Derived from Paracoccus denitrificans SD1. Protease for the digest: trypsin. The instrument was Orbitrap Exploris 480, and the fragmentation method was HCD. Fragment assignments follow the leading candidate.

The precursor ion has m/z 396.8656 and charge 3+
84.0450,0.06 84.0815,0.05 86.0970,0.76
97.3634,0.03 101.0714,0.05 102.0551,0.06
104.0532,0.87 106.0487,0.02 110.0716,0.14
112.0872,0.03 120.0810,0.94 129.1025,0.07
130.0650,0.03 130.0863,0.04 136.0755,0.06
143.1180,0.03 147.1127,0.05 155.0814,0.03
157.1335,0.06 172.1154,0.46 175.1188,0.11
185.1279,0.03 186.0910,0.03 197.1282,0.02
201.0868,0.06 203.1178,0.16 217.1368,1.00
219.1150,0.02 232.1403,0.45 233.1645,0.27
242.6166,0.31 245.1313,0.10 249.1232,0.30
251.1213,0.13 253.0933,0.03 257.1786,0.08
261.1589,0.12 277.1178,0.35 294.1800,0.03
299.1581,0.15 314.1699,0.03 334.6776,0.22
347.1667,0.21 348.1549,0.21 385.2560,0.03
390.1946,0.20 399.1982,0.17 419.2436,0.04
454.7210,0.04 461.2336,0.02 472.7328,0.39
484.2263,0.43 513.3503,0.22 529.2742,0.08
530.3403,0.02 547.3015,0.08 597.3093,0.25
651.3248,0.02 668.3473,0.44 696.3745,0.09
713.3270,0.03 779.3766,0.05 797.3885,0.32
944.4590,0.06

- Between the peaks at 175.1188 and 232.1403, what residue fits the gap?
  Between the peaks lies a gap of 57.0215, matching glycine (G), for which the residue mass is 57.0215.

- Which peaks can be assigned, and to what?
  175.1188 [y1+ +R], 232.1403 [y2+ +G], 347.1667 [y3+ +D], 484.2263 [y4+ +H], 242.6166 [y4++], 597.3093 [y5+ +L], 299.1581 [y5++], 668.3473 [y6+ +A], 334.6776 [y6++], 797.3885 [y7+ +E], 399.1982 [y7++], 944.4590 [y8+ +F], 472.7328 [y8++], 529.2742 [y9++ +L], 245.1313 [b2+ +ML], 651.3248 [y6-NH3+], 779.3766 [y7-H2O+], 390.1946 [y7-H2O++], 217.1368 [a2+], 157.1335 [internal AL-CO], 185.1279 [internal AL], 201.0868 [internal EA], 233.1645 [internal LF-CO], 249.1232 [internal FE-CO], 253.0933 [internal HD], 261.1589 [internal LF], 277.1178 [internal FE], 314.1699 [internal EAL], 348.1549 [internal FEA], 84.0450 [imm. E-H2O], 86.0970 [imm. L/I], 102.0551 [imm. E], 104.0532 [imm. M], 110.0716 [imm. H], 112.0872 [imm. R-NH3], 120.0810 [imm. F]

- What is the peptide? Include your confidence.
  MLFEALHDGR
Reliability: almost certain

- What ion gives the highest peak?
  The ion a2+ accounts for m/z 217.1368: the first 2 residues (ML), charge 1+, minus CO.